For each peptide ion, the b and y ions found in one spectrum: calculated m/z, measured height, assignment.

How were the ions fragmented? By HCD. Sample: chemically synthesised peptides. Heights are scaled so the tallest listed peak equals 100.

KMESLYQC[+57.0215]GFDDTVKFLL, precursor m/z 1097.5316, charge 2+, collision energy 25
132.102	16	y1
245.186	2	y2
260.143	4	b2
389.185	12	b3
392.254	4	y3
476.217	5	b4
520.349	42	y4
589.301	19	b5
619.418	5	y5
720.465	11	y6
737.802	2	b12 2+
752.365	19	b6
788.326	8	b13 2+
835.492	9	y7
837.861	6	b14 2+
880.423	17	b7
901.908	14	b15 2+
950.519	4	y8
975.442	81	b16 2+
1031.984	100	b17 2+
1040.454	8	b8
1154.609	5	y10
1244.544	3	b10
1314.640	3	y11
1359.571	2	b11

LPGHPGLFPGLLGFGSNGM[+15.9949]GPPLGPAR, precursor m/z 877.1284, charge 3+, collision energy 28
175.119	27	y1
211.144	26	b2
268.166	15	b3
343.209	20	y3
354.214	16	y7 2+
400.230	100	y4
405.224	15	b4
487.266	14	b10 2+
543.808	41	b11 2+
600.350	21	b12 2+
610.367	36	y6
613.801	14	y13 2+
628.861	28	b13 2+
687.335	16	y14 2+
707.420	40	y7
715.846	28	y15 2+
764.441	80	y8
772.388	23	y16 2+
819.451	30	b8
831.444	14	b17 2+
859.954	15	b18 2+
905.967	26	y19 2+
968.498	40	y10
973.525	26	b10
1082.541	35	y11
1086.609	50	b11
1199.693	33	b12
1226.595	29	y13
1256.715	22	b13
1430.685	22	y15

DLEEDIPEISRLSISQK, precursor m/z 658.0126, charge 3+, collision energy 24
147.113	1	y1
229.118	34	b2
275.171	1	y2
358.161	14	b3
362.203	1	y3
459.772	1	y8 2+
475.287	1	y4
487.203	5	b4
516.314	1	y9 2+
562.320	1	y5
580.835	1	y10 2+
602.230	6	b5
629.362	91	y11 2+
675.404	1	y6
685.904	21	y12 2+
715.314	4	b6
743.417	42	y13 2+
749.375	1	b13 2+
807.938	77	y14 2+
872.460	100	y15 2+
918.537	1	y8
1031.621	1	y9
1257.716	1	y11

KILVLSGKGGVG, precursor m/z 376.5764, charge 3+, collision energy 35
175.108	6	y2
242.186	14	b2
281.153	4	y7 2+
289.151	3	y4
337.695	1	y8 2+
355.270	51	b3
417.246	23	y5
454.339	100	b4
474.267	44	y6
477.311	1	b10 2+
561.299	82	y7
567.423	11	b5
674.383	4	y8
711.476	1	b7

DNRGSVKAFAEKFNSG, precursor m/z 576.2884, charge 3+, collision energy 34
163.071	31	y2
379.201	6	b7 2+
386.178	6	b3
414.720	76	b8 2+
488.254	14	b9 2+
530.232	33	b5
549.783	9	y10 2+
552.278	15	y5
588.294	12	b11 2+
629.300	100	b6
652.341	18	b12 2+
681.320	18	y6
725.875	16	b13 2+
752.357	35	y7
757.395	39	b7
828.432	12	b8
899.426	28	y8
970.463	18	y9

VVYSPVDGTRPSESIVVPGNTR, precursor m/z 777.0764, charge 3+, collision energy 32
175.119	12	y1
199.144	47	b2
272.646	6	y5 2+
276.167	2	y2
362.207	11	b3
447.231	4	y4
449.239	4	b4
544.284	46	y5
643.352	15	y6
742.421	11	y7
785.421	78	y15 2+
842.934	24	y16 2+
843.938	9	b16 2+
892.469	9	y17 2+
893.473	7	b17 2+
940.995	100	y18 2+
941.999	41	b18 2+
984.511	52	y19 2+
1066.043	83	y20 2+
1115.577	5	y21 2+
1255.664	8	y12

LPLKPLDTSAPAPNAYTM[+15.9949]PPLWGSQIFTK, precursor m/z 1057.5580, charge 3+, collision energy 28
147.113	4	y1
211.144	13	b2
248.160	9	y2
324.228	5	b3
395.229	13	y3
452.323	11	b4
508.313	5	y4
518.805	1	b10 2+
549.376	2	b5
588.824	6	y10 2+
602.850	1	b12 2+
636.372	2	y5
637.351	73	y11 2+
651.377	1	b13 2+
662.460	2	b6
708.398	2	b14 2+
710.868	2	y12 2+
723.404	5	y6
743.917	10	b15 2+
777.487	6	b7
780.425	20	y7
825.448	2	b16 2+
875.972	2	b17 2+
878.535	3	b8
949.490	1	b18 2+
965.567	4	b9
966.504	18	y8
983.990	4	y17 2+
1036.604	32	b10
1068.035	2	y19 2+
1079.588	4	y9
1133.656	2	b11
1176.641	20	y10
1204.694	33	b12
1273.694	100	y11
1301.746	1	b13
1311.649	1	y24 2+
1415.789	3	b14
1420.729	8	y12
1486.826	4	b15
1521.777	8	y13
1649.890	2	b16
1684.840	3	y14
1755.877	1	y15
1897.973	3	b18

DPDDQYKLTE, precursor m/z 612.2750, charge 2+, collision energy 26
148.060	65	y1
213.087	38	b2
249.108	100	y2
328.114	42	b3
362.192	11	y3
431.682	3	b7 2+
443.141	33	b4
488.225	13	b8 2+
490.287	33	y4
538.748	52	b9 2+
554.761	81	y9 2+
571.199	36	b5
653.350	44	y5
734.263	33	b6
781.409	19	y6
862.358	22	b7
896.436	31	y7
975.442	56	b8
1011.463	34	y8
1076.490	25	b9

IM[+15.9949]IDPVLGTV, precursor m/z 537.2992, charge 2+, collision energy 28
118.086	35	y1
219.134	43	y2
261.127	48	b2
489.238	33	b4
685.359	100	b6
798.443	38	b7
855.464	46	b8